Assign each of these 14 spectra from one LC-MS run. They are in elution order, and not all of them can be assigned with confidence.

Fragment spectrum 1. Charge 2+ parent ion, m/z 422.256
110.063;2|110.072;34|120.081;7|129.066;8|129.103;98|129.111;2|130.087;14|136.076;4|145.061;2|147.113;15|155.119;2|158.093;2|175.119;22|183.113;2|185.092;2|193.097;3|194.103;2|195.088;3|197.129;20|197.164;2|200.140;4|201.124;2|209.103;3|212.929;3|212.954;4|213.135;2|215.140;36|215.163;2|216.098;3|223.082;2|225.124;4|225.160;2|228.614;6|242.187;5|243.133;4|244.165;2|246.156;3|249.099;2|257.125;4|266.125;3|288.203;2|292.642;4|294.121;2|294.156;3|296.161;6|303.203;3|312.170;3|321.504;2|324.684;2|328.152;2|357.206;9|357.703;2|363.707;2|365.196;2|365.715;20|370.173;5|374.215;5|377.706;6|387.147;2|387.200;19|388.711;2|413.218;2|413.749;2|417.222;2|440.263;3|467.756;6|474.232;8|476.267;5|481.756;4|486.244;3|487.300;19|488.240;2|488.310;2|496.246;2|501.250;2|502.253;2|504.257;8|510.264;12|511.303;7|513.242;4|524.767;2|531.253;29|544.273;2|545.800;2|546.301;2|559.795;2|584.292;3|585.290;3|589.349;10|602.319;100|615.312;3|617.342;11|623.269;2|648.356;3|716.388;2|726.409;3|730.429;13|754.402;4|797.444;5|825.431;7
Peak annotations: 175.119 = y1 +R, 246.156 = y2 +A, 374.215 = y3 +Q, 487.300 = y4 +L, 730.429 = y6 +KD, 365.715 = y6^2, 242.187 = b2 +LK, 158.093 = y1-NH3, 225.160 = b2-NH3
Sequences that fit:
- LKDLQAR: 0.90
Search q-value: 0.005 | Neutral mass: 842.497 Da

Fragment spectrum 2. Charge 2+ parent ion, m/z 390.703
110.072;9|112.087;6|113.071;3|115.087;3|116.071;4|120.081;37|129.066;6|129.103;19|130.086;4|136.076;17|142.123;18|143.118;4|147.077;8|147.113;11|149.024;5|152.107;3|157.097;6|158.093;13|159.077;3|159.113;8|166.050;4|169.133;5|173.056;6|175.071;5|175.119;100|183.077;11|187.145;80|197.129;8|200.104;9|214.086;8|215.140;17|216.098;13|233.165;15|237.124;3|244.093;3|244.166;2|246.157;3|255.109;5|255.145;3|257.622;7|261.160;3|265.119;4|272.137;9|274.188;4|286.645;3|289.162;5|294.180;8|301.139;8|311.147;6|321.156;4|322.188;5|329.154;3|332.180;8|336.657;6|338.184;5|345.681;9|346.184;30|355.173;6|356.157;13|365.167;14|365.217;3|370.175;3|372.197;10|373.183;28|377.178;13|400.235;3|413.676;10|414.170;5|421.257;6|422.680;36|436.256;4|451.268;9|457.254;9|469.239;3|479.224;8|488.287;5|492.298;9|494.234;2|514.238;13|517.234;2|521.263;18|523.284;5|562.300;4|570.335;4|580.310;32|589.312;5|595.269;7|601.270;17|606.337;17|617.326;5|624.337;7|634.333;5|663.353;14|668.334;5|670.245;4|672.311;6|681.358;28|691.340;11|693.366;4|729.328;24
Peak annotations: 175.119 = y1 +R, 274.188 = y2 +V, 421.257 = y3 +F, 492.298 = y4 +A, 606.337 = y5 +N, 693.366 = y6 +S, 175.071 = b2 +SS, 158.093 = y1-NH3, 589.312 = y5-NH3, 338.184 = y6-H2O^2, 147.077 = a2, 112.087 = R-NH3 immonium, 120.081 = F immonium
Sequences that fit:
- SSNAFVR: 0.90
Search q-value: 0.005 | Neutral mass: 779.391 Da

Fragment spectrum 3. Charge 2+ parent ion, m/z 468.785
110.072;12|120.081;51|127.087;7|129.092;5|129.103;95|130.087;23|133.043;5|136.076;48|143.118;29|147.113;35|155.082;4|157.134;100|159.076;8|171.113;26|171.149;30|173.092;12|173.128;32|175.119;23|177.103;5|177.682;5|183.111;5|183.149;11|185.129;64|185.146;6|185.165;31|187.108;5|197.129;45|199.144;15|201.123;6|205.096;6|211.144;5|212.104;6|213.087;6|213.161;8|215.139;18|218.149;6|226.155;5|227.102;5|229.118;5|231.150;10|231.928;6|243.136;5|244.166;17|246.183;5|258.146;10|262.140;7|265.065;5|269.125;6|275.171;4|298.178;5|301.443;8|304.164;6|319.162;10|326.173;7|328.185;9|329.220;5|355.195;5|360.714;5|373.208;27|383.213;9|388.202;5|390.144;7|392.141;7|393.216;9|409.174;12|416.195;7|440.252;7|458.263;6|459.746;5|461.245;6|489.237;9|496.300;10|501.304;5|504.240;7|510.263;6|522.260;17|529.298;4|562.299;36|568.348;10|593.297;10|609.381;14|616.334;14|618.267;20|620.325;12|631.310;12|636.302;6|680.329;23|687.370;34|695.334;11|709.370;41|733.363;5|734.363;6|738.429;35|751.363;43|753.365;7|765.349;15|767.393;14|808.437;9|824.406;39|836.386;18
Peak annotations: 175.119 = y1 +R, 383.213 = y3 +AH, 496.300 = y4 +L, 609.381 = y5 +I, 738.429 = y6 +E, 199.144 = b2 +VV, 328.185 = b3 +E, 360.714 = y6-H2O^2, 171.149 = a2, 110.072 = H immonium
Sequences that fit:
- VVEILAHR: 0.60
- another sequence or form: 0.40
Neutral mass: 935.555 Da

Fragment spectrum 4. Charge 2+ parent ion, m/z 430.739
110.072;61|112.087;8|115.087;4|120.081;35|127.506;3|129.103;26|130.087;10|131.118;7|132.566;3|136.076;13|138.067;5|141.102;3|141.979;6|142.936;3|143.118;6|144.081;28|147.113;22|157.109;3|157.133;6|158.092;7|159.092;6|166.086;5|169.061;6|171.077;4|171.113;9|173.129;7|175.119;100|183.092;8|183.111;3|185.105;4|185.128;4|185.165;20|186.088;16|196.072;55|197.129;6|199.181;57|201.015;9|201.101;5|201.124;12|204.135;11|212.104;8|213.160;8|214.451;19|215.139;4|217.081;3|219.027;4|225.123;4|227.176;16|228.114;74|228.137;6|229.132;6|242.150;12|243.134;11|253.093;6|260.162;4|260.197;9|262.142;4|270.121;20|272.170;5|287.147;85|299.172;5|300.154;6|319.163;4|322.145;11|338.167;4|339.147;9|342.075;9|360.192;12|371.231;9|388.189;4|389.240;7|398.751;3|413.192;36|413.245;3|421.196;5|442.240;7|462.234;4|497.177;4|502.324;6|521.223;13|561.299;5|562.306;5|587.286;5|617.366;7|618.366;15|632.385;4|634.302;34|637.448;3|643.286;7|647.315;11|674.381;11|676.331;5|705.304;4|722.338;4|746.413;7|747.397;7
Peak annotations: 147.113 = y1 +K, 204.135 = y2 +G, 319.163 = y3 +D, 521.223 = y5 +SD, 634.302 = y6 +L, 747.397 = y7 +I, 227.176 = b2 +LI, 129.103 = y1-H2O, 130.087 = y1-NH3, 199.181 = a2
Sequences that fit:
- LILSDDGK: 0.85
- another sequence or form: 0.15
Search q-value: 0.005 | Neutral mass: 859.463 Da

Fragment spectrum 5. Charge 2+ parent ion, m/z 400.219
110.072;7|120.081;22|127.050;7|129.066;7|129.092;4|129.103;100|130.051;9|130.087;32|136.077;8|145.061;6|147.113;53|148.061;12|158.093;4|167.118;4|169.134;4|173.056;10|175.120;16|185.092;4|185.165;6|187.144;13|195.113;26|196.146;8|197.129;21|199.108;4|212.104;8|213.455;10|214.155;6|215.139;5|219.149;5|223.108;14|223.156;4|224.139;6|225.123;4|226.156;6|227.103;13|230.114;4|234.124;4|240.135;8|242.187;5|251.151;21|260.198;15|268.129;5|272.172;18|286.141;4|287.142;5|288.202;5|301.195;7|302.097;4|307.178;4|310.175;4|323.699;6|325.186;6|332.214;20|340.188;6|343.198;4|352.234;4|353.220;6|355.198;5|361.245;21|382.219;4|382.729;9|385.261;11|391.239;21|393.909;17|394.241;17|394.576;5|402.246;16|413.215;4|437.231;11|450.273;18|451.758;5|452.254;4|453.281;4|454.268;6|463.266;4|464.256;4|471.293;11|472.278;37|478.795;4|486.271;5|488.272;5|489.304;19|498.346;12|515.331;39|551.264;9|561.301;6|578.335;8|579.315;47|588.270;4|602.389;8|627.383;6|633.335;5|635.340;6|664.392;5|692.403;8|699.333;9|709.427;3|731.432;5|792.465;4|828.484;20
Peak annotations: 175.120 = y1 +R, 272.172 = y2 +P, 385.261 = y3 +I, 498.346 = y4 +L, 627.383 = y5 +E, 173.056 = b2 +GD, 302.097 = b3 +E, 158.093 = y1-NH3, 145.061 = a2
Sequences that fit:
- GDELIPR: 0.55
- another sequence or form: 0.45
Neutral mass: 798.423 Da

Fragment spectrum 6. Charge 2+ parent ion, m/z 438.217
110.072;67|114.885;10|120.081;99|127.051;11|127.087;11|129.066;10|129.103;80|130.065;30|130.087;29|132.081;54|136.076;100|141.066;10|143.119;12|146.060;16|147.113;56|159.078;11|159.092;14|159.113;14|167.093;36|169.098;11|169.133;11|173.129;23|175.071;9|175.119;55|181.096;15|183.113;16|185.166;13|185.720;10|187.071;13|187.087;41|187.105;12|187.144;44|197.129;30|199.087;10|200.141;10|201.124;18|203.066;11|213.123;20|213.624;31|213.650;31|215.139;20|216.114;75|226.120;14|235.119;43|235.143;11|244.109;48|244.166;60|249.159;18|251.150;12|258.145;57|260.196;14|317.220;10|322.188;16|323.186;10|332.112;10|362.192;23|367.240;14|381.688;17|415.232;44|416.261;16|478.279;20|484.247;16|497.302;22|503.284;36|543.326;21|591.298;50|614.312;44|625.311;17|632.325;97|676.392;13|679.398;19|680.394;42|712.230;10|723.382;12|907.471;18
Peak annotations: 147.113 = y1 +K, 260.196 = y2 +I, 317.220 = y3 +G, 503.284 = y5 +GE, 632.325 = y6 +E, 244.109 = b2 +GW, 129.103 = y1-H2O, 130.087 = y1-NH3, 614.312 = y6-H2O, 216.114 = a2, 159.092 = W immonium
Sequences that fit:
- GWEGEGIK: 0.80
- another sequence or form: 0.20
Neutral mass: 874.419 Da

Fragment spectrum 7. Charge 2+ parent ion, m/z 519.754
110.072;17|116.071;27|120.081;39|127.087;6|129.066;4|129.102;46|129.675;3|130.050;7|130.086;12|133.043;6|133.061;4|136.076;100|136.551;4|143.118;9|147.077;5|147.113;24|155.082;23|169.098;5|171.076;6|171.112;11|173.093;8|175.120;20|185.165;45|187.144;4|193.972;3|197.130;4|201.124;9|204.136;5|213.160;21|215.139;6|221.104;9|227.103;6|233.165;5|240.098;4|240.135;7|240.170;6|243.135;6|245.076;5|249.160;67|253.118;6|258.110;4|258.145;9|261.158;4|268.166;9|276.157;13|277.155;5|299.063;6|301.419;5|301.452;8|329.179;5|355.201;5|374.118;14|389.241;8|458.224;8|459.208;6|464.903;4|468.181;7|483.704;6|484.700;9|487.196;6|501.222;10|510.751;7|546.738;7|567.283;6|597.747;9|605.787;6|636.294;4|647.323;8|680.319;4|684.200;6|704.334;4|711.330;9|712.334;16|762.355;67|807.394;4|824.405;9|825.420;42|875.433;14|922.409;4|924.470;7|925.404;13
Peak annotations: 147.113 = y1 +K, 276.157 = y2 +E, 389.241 = y3 +L, 647.323 = y5 +EE, 762.355 = y6 +D, 875.433 = y7 +I, 277.155 = b2 +YI, 129.102 = y1-H2O, 130.086 = y1-NH3, 258.145 = y2-H2O, 249.160 = a2, 510.751 = prec-H2O^2, 374.118 = internal-DEE, 501.222 = internal-EELE, 136.076 = Y immonium
Sequences that fit:
- YIDEELEK: 0.95
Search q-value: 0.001 | Neutral mass: 1037.493 Da

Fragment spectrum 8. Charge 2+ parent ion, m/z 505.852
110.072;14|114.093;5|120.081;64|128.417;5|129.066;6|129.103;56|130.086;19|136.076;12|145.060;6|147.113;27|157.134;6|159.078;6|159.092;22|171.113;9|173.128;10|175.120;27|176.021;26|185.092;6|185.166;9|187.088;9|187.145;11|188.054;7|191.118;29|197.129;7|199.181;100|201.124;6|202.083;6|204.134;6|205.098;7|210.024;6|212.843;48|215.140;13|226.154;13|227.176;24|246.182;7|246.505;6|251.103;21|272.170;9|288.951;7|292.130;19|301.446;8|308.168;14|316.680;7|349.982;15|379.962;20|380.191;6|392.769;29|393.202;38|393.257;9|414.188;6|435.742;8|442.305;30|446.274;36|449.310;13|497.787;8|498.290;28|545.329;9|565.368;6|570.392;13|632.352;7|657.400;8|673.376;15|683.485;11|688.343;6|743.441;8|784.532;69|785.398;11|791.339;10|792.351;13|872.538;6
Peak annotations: 147.113 = y1 +K, 246.182 = y2 +V, 442.305 = y4 +PV, 570.392 = y5 +K, 683.485 = y6 +L, 784.532 = y7 +T, 392.769 = y7^2, 449.310 = y8^2 +I, 227.176 = b2 +II, 129.103 = y1-H2O, 130.086 = y1-NH3, 199.181 = a2
Sequences that fit:
- IITLKPVVK: 0.98
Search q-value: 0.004 | Neutral mass: 1009.689 Da

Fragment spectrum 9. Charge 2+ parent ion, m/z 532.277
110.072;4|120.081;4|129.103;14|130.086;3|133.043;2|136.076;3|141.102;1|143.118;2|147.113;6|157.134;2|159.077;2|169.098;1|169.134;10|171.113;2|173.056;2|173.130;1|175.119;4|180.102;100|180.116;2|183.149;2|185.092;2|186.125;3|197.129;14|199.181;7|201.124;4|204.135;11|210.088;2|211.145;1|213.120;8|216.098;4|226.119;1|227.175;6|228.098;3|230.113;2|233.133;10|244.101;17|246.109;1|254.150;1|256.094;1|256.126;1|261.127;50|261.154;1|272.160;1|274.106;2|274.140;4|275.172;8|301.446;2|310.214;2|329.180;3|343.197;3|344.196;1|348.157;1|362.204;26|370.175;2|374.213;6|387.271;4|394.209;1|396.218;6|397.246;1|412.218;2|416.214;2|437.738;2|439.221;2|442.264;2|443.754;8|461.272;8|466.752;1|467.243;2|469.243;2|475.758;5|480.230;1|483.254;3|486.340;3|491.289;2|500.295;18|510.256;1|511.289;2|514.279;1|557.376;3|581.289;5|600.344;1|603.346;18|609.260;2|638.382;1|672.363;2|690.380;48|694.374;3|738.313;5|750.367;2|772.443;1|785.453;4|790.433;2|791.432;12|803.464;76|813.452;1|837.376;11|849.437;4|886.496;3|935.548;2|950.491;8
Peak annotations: 175.119 = y1 +R, 480.230 = y4 +MSS, 609.260 = y5 +E, 738.313 = y6 +E, 837.376 = y7 +V, 227.175 = b2 +IL, 199.181 = a2
Sequences that fit:
- ILVEEMSSR: 0.55
- another sequence or form: 0.45
Neutral mass: 1062.539 Da
Probable second peptide in the scan: LM[+15.9949]LSAAVSAGK (2+, m/z 532.29): 147.113 = y1, 204.135 = y2, 261.127 = b2, 275.172 = y3, 362.204 = y4, 374.213 = b3, 461.272 = y5, 603.346 = y7, 690.380 = y8, 803.464 = y9

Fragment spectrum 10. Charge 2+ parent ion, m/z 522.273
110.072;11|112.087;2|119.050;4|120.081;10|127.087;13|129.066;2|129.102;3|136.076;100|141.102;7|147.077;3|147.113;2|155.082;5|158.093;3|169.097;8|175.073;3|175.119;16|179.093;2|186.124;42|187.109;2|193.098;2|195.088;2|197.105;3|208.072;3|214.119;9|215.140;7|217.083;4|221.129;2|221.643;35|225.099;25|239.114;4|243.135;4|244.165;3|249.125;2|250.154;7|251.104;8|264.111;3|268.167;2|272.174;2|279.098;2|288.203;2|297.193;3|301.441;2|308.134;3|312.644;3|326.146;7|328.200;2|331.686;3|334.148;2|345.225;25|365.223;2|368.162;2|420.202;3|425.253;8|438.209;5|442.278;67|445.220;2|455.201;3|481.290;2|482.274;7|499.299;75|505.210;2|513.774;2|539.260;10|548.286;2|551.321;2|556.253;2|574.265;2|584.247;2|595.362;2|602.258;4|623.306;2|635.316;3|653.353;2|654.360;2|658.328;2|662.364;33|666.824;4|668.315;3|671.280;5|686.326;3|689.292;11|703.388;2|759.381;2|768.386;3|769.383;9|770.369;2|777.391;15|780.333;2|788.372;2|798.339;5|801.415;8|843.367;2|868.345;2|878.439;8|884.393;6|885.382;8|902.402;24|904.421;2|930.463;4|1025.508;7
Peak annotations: nothing assigned
Sequences that fit: unknown
Neutral mass: 1042.531 Da

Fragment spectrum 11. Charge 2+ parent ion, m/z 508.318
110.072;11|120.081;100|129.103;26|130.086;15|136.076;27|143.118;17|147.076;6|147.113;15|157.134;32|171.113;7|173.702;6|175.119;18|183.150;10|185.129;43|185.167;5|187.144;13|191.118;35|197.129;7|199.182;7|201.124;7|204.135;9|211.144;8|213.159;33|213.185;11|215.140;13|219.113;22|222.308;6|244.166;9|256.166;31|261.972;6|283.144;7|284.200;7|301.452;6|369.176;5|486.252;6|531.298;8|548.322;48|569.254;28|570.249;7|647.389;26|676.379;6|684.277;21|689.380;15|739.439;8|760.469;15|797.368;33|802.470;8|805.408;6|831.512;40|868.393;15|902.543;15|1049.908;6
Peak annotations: 175.119 = y1 +R, 548.322 = y4 +PLY, 647.389 = y5 +V, 760.469 = y6 +I, 831.512 = y7 +A, 902.543 = y8 +A, 185.129 = b2 +IA, 256.166 = b3 +A, 531.298 = y4-NH3, 157.134 = a2, 284.200 = internal-AIV, 136.076 = Y immonium
Sequences that fit:
- IAAIVPLYR: 0.95
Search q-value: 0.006 | Neutral mass: 1014.621 Da

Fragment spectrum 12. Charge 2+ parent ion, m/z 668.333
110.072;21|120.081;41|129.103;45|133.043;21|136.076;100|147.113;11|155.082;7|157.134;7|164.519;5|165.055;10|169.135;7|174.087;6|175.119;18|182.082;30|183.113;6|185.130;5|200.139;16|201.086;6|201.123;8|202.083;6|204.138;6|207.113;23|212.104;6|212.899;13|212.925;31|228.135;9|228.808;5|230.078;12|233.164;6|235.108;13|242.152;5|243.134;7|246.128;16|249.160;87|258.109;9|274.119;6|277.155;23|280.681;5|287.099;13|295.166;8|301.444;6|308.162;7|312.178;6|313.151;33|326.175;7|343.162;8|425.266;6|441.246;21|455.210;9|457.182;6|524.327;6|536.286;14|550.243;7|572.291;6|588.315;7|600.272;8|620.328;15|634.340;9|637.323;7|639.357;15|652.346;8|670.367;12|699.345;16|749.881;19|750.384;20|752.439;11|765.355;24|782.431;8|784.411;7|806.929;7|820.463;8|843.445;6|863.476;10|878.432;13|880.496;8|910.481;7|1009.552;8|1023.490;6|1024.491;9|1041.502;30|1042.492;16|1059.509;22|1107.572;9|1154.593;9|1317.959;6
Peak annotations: nothing assigned
Sequences that fit: unassigned
Neutral mass: 1334.651 Da

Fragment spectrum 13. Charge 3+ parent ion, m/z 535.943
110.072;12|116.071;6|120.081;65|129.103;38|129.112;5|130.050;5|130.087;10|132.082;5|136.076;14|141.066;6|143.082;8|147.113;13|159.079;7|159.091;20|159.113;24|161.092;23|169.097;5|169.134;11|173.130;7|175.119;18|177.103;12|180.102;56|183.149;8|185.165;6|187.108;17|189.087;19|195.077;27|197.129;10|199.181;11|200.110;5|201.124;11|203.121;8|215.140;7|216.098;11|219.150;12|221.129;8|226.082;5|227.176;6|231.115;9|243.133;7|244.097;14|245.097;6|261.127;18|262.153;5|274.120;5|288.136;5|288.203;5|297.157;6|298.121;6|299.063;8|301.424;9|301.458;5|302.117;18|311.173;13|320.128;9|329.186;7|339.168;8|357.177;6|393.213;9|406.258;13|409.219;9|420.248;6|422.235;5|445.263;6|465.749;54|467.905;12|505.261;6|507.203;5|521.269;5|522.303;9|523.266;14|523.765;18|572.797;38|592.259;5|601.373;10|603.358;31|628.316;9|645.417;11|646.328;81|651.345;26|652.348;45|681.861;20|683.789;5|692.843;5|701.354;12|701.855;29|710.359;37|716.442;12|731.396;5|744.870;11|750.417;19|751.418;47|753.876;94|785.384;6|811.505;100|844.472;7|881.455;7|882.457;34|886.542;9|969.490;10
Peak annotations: 175.119 = y1 +R, 445.263 = y3 +NR, 465.749 = y7^2, 523.266 = y8^2 +D, 572.797 = y9^2 +V, 646.328 = y10^2 +F, 710.359 = y11^2 +Q, 753.876 = y12^2 +S, 187.108 = b2 +VS, 628.316 = y5-NH3, 701.354 = y11-H2O^2, 744.870 = y12-H2O^2, 169.097 = b2-H2O, 297.157 = b3-H2O, 159.113 = a2, 120.081 = F immonium, 129.112 = R immonium, 159.091 = W immonium, 523.765 = y8^2 M+1
Sequences that fit:
- VSQFVDWVAENRR: 0.99
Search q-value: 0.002 | Neutral mass: 1604.807 Da
Probable second peptide in the scan: TSMVEIFSR (2+, m/z 535.27): 189.087 = b2, 262.153 = y2, 320.128 = b3, 409.219 = y3, 522.303 = y4, 651.345 = y5, 750.417 = y6, 881.455 = y7

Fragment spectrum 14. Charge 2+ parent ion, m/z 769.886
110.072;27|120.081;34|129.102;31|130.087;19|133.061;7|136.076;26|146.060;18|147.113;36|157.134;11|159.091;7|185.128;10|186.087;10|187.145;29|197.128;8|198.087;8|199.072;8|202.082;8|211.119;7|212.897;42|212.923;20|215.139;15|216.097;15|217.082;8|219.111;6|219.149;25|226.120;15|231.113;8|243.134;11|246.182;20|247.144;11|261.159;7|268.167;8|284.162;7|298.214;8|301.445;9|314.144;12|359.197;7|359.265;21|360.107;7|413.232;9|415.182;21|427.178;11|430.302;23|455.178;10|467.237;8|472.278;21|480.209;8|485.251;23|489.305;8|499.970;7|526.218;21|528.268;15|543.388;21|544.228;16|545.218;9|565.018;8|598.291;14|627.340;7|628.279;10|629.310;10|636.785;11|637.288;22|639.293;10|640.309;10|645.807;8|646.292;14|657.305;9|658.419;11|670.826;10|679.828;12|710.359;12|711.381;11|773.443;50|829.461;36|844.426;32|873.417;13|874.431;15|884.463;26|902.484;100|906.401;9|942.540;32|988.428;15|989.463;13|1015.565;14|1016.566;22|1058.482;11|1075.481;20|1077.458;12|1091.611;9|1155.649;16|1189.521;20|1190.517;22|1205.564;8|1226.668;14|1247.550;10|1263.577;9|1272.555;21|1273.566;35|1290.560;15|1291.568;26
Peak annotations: nothing assigned
Sequences that fit: no confident match
Neutral mass: 1537.757 Da

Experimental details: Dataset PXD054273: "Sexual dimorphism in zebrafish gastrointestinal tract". organism=Danio rerio. Sample conditions: material: gastrointestinal tract. The digestion used trypsin. Data were collected with HCD fragmentation on Q Exactive HF.